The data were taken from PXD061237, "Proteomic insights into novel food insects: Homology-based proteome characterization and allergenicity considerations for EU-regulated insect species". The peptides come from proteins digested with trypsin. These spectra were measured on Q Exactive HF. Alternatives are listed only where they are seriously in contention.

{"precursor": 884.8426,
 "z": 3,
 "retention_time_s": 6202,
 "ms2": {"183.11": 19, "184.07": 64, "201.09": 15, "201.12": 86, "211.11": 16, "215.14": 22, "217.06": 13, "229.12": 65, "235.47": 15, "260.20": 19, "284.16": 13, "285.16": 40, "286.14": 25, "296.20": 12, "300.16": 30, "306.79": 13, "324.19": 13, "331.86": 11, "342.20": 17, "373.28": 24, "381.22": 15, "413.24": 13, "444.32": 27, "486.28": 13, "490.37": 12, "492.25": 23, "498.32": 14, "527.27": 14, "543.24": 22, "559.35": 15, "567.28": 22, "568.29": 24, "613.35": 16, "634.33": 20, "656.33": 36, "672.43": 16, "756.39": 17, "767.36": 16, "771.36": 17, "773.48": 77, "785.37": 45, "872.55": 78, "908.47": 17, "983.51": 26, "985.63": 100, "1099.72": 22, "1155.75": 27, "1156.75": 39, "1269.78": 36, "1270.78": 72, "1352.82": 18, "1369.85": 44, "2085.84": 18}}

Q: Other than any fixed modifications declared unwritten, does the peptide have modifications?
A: Negative.

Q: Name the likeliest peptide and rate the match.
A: EVIGDAAEVVSTLVNGILVTIDALLK, almost certain, 99%

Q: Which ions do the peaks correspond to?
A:
- 985.63: y9
- 201.12: a2
- 872.55: y8
- 773.48: y7
- 229.12: b2
- 785.37: b8
- 285.16: NGI internal
- 656.33: b7
- 1269.78: y12
- 300.16: AEV internal
- 1155.75: y11
- 444.32: y4
- 983.51: b10
- 286.14: IGD internal
- 373.28: y3
- 567.28: b6-H2O
- 215.14: TL internal
- 260.20: y2
- 342.20: b3
- 211.11: b2-H2O
- 672.43: y6
- 767.36: b8-H2O
- 381.22: b4-H2O
- 559.35: y5
- 201.09: AE internal
- 324.19: b3-H2O
- 413.24: IDAL internal